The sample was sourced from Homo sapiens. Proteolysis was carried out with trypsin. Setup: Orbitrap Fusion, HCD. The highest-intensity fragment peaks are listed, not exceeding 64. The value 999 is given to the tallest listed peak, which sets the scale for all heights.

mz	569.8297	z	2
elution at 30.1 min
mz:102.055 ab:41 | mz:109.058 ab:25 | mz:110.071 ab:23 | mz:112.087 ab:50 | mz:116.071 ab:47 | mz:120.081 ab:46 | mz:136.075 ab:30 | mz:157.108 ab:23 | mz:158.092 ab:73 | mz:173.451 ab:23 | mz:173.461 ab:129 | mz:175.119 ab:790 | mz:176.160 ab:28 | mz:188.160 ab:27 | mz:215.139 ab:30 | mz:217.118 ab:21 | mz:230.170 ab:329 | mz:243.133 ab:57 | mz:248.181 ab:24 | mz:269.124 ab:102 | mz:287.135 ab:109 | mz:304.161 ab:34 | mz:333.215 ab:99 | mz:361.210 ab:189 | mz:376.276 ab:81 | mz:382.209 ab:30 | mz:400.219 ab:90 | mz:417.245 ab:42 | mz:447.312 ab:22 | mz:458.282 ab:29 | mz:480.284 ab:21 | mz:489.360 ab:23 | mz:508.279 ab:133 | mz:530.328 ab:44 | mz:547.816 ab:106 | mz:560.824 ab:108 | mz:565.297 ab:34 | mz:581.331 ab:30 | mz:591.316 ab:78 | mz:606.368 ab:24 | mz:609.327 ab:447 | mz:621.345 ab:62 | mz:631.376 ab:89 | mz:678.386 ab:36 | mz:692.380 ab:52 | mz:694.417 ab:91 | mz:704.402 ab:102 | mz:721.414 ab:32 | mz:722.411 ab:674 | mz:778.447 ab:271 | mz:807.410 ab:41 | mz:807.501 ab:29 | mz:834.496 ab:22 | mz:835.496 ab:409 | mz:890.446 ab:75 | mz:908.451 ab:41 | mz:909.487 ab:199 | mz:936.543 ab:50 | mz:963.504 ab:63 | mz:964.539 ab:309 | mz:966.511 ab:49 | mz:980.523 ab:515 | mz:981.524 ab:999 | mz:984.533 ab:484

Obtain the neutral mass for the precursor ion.
1137.645 Da, obtained as 2 × (m/z − 1.00728).

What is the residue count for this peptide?
Peptide length = 7 residues.

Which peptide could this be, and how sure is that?
(tmt)-MFTILER, confident

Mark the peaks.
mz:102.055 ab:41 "imm E" | mz:109.058 ab:25 "unknown" | mz:110.071 ab:23 "unknown" | mz:112.087 ab:50 "imm R-17" | mz:116.071 ab:47 "unknown" | mz:120.081 ab:46 "imm F" | mz:136.075 ab:30 "unknown" | mz:157.108 ab:23 "y_1-18" | mz:158.092 ab:73 "y_1-17" | mz:173.451 ab:23 "unknown" | mz:173.461 ab:129 "unknown" | mz:175.119 ab:790 "y_1" | mz:176.160 ab:28 "unknown" | mz:188.160 ab:27 "unknown" | mz:215.139 ab:30 "TI internal" | mz:217.118 ab:21 "unknown" | mz:230.170 ab:329 "cleaved tag" | mz:243.133 ab:57 "LE internal" | mz:248.181 ab:24 "unknown" | mz:269.124 ab:102 "unknown" | mz:287.135 ab:109 "y_2-17" | mz:304.161 ab:34 "y_2" | mz:333.215 ab:99 "a_1" | mz:361.210 ab:189 "b_1" | mz:376.276 ab:81 "unknown" | mz:382.209 ab:30 "unknown" | mz:400.219 ab:90 "y_3-17" | mz:417.245 ab:42 "y_3" | mz:447.312 ab:22 "unknown" | mz:458.282 ab:29 "unknown" | mz:480.284 ab:21 "a_2" | mz:489.360 ab:23 "unknown" | mz:508.279 ab:133 "b_2" | mz:530.328 ab:44 "y_4" | mz:547.816 ab:106 "unknown" | mz:560.824 ab:108 "precursor-18^2" | mz:565.297 ab:34 "unknown" | mz:581.331 ab:30 "a_3" | mz:591.316 ab:78 "b_3-18" | mz:606.368 ab:24 "unknown" | mz:609.327 ab:447 "b_3" | mz:621.345 ab:62 "unknown" | mz:631.376 ab:89 "y_5" | mz:678.386 ab:36 "unknown" | mz:692.380 ab:52 "unknown" | mz:694.417 ab:91 "a_4" | mz:704.402 ab:102 "b_4-18" | mz:721.414 ab:32 "unknown" | mz:722.411 ab:674 "b_4" | mz:778.447 ab:271 "y_6" | mz:807.410 ab:41 "unknown" | mz:807.501 ab:29 "a_5" | mz:834.496 ab:22 "unknown" | mz:835.496 ab:409 "b_5" | mz:890.446 ab:75 "unknown" | mz:908.451 ab:41 "unknown" | mz:909.487 ab:199 "unknown" | mz:936.543 ab:50 "a_6" | mz:963.504 ab:63 "unknown" | mz:964.539 ab:309 "b_6" | mz:966.511 ab:49 "unknown" | mz:980.523 ab:515 "unknown" | mz:981.524 ab:999 "unknown" | mz:984.533 ab:484 "unknown"

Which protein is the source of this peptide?
Exocyst complex component 3 (EXOC3, O60645), residues 248 to 254.

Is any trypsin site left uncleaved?
No missed cleavages.